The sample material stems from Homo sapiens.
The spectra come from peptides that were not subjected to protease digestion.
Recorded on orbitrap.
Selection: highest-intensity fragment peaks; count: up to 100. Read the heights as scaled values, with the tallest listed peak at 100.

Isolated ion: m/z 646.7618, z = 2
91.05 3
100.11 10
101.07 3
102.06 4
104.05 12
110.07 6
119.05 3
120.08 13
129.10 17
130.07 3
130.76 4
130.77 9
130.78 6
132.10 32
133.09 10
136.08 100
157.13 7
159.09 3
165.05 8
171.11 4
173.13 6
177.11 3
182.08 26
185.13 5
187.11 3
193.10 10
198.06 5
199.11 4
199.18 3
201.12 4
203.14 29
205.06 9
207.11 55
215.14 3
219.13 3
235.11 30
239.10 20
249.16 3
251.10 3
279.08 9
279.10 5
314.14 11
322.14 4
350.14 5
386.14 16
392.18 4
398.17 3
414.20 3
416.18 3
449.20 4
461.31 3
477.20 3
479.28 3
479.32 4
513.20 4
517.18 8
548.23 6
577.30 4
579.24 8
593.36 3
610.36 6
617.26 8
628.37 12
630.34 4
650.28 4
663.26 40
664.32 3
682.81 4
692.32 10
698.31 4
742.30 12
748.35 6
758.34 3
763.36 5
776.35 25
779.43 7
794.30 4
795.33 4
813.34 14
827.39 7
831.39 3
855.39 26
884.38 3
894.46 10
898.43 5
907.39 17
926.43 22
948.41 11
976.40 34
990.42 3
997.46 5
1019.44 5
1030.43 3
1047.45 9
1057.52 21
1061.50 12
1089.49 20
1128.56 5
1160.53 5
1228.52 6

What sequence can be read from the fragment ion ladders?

For the precursor at m/z 646.7618 in charge state 2+, the neutral mass is 1291.509 Da.

Stepping through the y ions from the C-terminus, beginning from water plus a proton (19.018):
y1 182.08: +163.06 = Y
y2 239.10: +57.02 = G
y3 386.14: +147.04 = M(+15.99)
y4 517.18: +131.04 = M
Delta (MH+ - last y): 775.34 = residues left unassigned

b series, N-terminal residue first, counted from a proton (1.007):
b2 199.11: +198.10 = tentatively P + T, order unknown
b3 314.14: +115.03 = D
b4 477.20: +163.06 = Y
b5 548.23: +71.03 = A
b6 663.26: +115.03 = D
b7 776.35: +113.09 = L/I
b8 907.39: +131.04 = M
Beyond the last b ion, up to the whole peptide (MH+, less water): 367.12 = residues left unassigned

These singly charged ions give only part of the sequence: <gap 198.10>DYADLMM[+15.9949]GY. L stands for leucine or isoleucine, which have the same mass.

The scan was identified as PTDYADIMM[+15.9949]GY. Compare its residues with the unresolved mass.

- PT: calculated 198.100, observed 198.10
Calculated mass 1291.510 Da; observed 1291.509 Da.

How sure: near certain, 99%
Fragment assignments:
- imm. Y, 136.08
- b(6), 663.26
- y(1), 182.08
- b(7), 776.35
- y(2), 239.10
- b(8), 907.39
- y(3), 386.14
- imm. M, 104.05
- b(3), 314.14
- b(10)-CH4SO, 1047.45
- y(4), 517.18
- a(7), 748.35
- b(5), 548.23
- int(DYA), 350.14
- b(2), 199.11
- a(2), 171.11
- y(3)-CH4SO, 322.14
- a(4), 449.20
- y(9)-CH4SO, 1030.43
- b(4), 477.20
- b(7)-H2O, 758.34
Further peaks fit a co-eluting peptide: YAYDGKDYIAL [z=2] - y(1) 132.10, y(2) 203.14, b(2) 235.11, b(3) 398.17, b(4) 513.20, b(6) 698.31, y(7) 779.43, b(7) 813.34, y(8) 894.46, b(8) 976.40, y(9) 1057.52, b(9) 1089.49, y(10) 1128.56, b(10) 1160.53